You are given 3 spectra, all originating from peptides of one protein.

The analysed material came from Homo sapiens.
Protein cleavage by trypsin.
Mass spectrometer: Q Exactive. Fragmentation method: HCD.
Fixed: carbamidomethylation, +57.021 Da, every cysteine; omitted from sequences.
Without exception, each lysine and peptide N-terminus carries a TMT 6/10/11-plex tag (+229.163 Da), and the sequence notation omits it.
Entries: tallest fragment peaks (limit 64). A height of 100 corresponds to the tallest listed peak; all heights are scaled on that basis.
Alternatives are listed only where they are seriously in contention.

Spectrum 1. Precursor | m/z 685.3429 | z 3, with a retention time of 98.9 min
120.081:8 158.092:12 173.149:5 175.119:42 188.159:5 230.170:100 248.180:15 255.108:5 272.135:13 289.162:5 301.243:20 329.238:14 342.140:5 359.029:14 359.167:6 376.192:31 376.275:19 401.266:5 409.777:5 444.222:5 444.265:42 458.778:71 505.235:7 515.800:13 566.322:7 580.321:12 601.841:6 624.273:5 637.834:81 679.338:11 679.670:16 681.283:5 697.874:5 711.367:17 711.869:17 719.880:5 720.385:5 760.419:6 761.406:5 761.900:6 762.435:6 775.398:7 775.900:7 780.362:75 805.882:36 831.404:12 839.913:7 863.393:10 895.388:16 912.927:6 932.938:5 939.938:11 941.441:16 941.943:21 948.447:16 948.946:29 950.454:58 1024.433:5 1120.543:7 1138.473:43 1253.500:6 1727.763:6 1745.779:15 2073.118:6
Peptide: VDKDNEDFQESNR
Confidence: 99%
Marked peaks:
ion	m/z
F immonium	120.081
y1-NH3	158.092
y1	175.119
tag ion	230.170
y2-NH3	272.135
y2	289.162
a1	301.243
b1	329.238
y3-NH3	359.167
y3	376.192
b3++	401.266
b2	444.265
b4++	458.778
y4	505.235
b5++	515.800
b6++	580.321
b7++	637.834
parent-H2O+++	679.338
parent-NH3+++	679.670
b8++	711.367
b8++ 13C	711.869
b9++	775.398
b9++ 13C	775.900
y6	780.362
y11++	805.882
b10-NH3++	831.404
b10++	839.913
y12++	863.393
y7	895.388
y8	1024.433
y9	1138.473
y10	1253.500

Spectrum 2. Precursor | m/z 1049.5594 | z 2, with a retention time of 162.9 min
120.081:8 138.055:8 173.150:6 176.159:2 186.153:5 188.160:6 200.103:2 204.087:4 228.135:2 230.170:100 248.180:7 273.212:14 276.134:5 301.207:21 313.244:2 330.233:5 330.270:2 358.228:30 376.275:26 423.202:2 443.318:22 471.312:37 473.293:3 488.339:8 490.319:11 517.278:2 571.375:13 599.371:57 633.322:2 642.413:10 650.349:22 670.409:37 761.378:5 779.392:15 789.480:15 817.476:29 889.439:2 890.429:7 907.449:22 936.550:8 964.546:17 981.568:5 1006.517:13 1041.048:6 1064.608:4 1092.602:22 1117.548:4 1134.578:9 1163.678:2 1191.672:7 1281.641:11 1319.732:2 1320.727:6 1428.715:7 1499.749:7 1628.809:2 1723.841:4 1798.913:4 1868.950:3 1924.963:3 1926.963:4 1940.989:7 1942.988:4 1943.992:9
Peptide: AGLQAFFQVQECNK
Confidence: 99%
Marked peaks:
ion	m/z
F immonium	120.081
int QA	200.103
int QV	228.135
tag ion	230.170
a1	273.212
int FQ	276.134
b1	301.207
a2	330.233
b2	358.228
y1	376.275
int FFQ	423.202
a3	443.318
b3	471.312
y2-NH3	473.293
y2	490.319
a4	571.375
b4	599.371
y3-NH3	633.322
a5	642.413
y3	650.349
b5	670.409
y4-H2O	761.378
y4	779.392
a6	789.480
b6	817.476
y5-H2O	889.439
y5-NH3	890.429
y5	907.449
a7	936.550
b7	964.546
y6	1006.517
parent-NH3++	1041.048
a8	1064.608
b8	1092.602
y7-NH3	1117.548
y7	1134.578
a9	1163.678
b9	1191.672
y8	1281.641
b10	1319.732
y9	1428.715
y10	1499.749

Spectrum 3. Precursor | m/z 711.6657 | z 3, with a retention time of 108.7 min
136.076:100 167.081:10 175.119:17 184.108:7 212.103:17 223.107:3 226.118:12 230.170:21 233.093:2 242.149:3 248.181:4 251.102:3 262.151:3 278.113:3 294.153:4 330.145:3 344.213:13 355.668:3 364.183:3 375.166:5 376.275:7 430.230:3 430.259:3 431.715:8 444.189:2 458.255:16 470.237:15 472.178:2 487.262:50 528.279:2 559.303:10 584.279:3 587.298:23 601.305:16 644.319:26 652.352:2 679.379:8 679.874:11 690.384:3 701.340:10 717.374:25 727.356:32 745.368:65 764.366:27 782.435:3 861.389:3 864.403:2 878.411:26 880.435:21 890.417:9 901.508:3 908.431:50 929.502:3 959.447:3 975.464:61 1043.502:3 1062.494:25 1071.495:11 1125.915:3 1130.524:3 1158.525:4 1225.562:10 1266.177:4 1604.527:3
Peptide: NNEGTYYSPNYNPQSR
Confidence: 99%
Marked peaks:
ion	m/z
Y immonium	136.076
y1	175.119
int PN-CO	184.108
int PN	212.103
int YS-CO	223.107
int PQ	226.118
tag ion	230.170
int YS-H2O	233.093
int YS	251.102
y2	262.151
int NY	278.113
b1	344.213
int PNY	375.166
a2	430.259
b2	458.255
y4-NH3	470.237
y4	487.262
a3	559.303
y5-NH3	584.279
b3	587.298
y5	601.305
b4	644.319
a5	717.374
b5-H2O	727.356
b5	745.368
y6	764.366
y7-NH3	861.389
y7	878.411
a6	880.435
b6-H2O	890.417
b6	908.431
y8	975.464
a7	1043.502
y9	1062.494
b7	1071.495
a8	1130.524
b8	1158.525
y10	1225.562

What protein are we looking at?
Ceruloplasmin (CP, P00450).

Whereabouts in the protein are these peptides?
VDKDNEDFQESNR (246-258), AGLQAFFQVQECNK (346-359), NNEGTYYSPNYNPQSR (485-500).

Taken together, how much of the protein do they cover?
The coverage comes to 43 of 1065 residues, or 4%.